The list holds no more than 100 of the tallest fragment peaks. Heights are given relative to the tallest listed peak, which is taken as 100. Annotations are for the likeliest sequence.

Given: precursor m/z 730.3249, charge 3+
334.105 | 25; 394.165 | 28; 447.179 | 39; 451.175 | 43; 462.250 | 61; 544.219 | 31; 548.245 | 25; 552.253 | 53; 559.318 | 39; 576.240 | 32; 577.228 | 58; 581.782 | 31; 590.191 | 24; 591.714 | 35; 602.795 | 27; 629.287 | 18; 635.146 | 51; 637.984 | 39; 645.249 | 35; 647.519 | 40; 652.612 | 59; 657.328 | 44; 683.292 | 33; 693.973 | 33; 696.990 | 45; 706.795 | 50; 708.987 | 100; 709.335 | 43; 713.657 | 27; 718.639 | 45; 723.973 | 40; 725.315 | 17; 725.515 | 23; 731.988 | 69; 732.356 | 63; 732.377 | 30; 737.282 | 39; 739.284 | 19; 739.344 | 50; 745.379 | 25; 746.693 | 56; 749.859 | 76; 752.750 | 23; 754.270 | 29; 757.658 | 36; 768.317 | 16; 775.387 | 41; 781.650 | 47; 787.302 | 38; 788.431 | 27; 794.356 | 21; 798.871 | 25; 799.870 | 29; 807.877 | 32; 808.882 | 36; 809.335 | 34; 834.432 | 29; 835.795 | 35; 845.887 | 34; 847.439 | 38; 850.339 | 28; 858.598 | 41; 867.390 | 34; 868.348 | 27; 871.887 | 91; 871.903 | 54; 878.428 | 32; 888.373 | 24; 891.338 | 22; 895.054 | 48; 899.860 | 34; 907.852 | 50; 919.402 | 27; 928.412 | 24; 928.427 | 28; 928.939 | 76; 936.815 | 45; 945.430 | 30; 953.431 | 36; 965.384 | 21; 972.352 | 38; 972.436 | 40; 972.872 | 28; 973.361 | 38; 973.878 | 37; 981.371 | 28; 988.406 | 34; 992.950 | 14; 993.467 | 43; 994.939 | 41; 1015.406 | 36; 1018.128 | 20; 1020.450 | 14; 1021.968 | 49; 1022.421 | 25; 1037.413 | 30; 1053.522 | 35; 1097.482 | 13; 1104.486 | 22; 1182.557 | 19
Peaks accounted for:
- y5, 559.318
- y7 +TD, 775.387
- y14²⁺, 749.859
- y16²⁺ +ED, 871.887
- y17²⁺ +I, 928.427
- y18²⁺ +E, 992.950
- b3 +M[Oxidation]GE, 334.105
- b4 +I, 447.179
- b5 +E, 576.240
- y6-NH3, 657.328
- y15-NH3²⁺, 798.871
- b11-H2O²⁺, 591.714
- parent-CH4SO³⁺, 708.987
Best hit: M[Oxidation]GEIEDGEADHITTDVQGQK
Est. probability: 90%
Mods: oxidation on M1
Elemental formula: C88H141N25O38S
Calculated mass: 2187.9590 Da
Error: -2.8 ppm
Intensity explained: 16%
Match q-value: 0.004

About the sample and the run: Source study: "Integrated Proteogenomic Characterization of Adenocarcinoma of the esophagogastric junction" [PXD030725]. Sample species: Homo sapiens. The peptides come from proteins digested with trypsin. Data were collected on autoflex.